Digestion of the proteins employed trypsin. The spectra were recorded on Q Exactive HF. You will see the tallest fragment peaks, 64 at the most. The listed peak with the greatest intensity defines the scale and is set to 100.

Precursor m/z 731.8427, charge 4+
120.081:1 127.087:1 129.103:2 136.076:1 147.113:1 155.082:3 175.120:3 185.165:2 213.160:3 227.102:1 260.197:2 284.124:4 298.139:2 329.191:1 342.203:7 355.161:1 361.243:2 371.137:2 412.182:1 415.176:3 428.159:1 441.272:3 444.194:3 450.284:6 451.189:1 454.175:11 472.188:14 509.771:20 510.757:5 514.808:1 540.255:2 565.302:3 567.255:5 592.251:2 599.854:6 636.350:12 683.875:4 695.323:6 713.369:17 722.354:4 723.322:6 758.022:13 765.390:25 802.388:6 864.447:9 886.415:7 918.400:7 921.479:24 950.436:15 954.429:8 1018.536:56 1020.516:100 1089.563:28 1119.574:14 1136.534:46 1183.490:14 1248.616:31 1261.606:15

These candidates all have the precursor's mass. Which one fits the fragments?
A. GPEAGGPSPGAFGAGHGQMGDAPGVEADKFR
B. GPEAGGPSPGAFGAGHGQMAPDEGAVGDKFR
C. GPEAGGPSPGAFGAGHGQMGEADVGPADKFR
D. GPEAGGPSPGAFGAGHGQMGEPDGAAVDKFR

It is A, GPEAGGPSPGAFGAGHGQMGDAPGVEADKFR. Looking at matched b and y ions, we get 20 for A, 12 for B, 13 for C and 12 for D.

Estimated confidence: near certain, 99%
Peak annotations: immonium F 120.08; a(2) 127.09; b(2) 155.08; y(1) 175.12; internal-PE 227.10; b(3) 284.12; internal-PEA 298.14; b(4) 355.16; b(5) 412.18; y(3) 450.28; b(6)-H2O 451.19; y(9)^2+ 509.77; y(4) 565.30; y(5) 636.35; y(23)^3+ 758.02; y(6) 765.39; y(7) 864.45; y(17)^2+ 886.42; b(21)^2+ 918.40; y(8) 921.48; y(19)^2+ 950.44; y(9) 1018.54; y(10) 1089.56; y(23)^2+ 1136.53; y(12) 1261.61